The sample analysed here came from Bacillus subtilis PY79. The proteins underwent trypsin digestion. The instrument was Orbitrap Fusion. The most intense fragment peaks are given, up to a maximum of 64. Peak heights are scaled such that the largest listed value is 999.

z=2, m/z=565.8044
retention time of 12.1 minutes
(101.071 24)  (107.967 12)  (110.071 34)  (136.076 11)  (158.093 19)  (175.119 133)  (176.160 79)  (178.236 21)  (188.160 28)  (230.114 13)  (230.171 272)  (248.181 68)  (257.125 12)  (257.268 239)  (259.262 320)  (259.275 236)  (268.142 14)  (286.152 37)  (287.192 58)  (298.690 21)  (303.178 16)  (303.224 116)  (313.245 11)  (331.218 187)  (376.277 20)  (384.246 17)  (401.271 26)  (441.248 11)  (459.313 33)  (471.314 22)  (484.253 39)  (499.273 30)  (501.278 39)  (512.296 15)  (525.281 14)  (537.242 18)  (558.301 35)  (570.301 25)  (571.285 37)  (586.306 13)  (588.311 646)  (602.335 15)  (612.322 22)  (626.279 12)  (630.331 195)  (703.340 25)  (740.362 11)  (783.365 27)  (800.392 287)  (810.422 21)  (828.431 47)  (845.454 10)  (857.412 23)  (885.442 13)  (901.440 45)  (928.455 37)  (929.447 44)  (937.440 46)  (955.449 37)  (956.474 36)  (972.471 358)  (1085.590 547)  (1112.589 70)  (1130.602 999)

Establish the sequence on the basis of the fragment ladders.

The precursor ion at m/z 565.8044 carries charge 2+, so its neutral mass is 1129.594 Da.

y ladder (C-terminus first), start = water + proton (19.018):
y1 175.119: +156.101 = R
y2 303.178: +128.059 = Q
y4 501.278: +198.100 = a gap that could be P + T
y5 588.311: +87.033 = S
y6 703.340: +115.029 = D
y7 800.392: +97.052 = P
MH+ - last y ion: 330.21 = T with the terminal +229.16

b series from the N-terminal end, starting value H+ (1.007):
b1 331.218: +330.211 = T with the terminal +229.16
b? 630.331: +299.113 = a stretch that the mass alone does not identify
b? 828.431: +198.100 = a gap that could be P + T
Gap between the last b ion and the whole peptide (MH+, less water): 284.16 = a gap that could be Q + R

Result: [TMT6plex]-TPDS[gap 198.100]QR, incomplete where a mass is shown.

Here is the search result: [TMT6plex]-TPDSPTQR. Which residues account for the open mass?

The gap of 198.100 is PT, calculated 198.100.
The peptide's calculated mass is 1129.593 Da.

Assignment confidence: 99%
Annotation: {"175.119": "y1", "303.178": "y2", "501.278": "y4", "588.311": "y5", "703.340": "y6", "800.392": "y7", "331.218": "b1", "630.331": "b4", "828.431": "b6", "158.093": "y1-NH3", "286.152": "y2-NH3", "484.253": "y4-NH3", "570.301": "y5-H2O", "571.285": "y5-NH3", "783.365": "y7-NH3", "612.322": "b4-H2O", "810.422": "b6-H2O", "303.224": "a1", "602.335": "a4", "1130.602": "prec", "626.279": "int PDSPTQ", "101.071": "Imm-Q", "230.171": "cleaved tag"}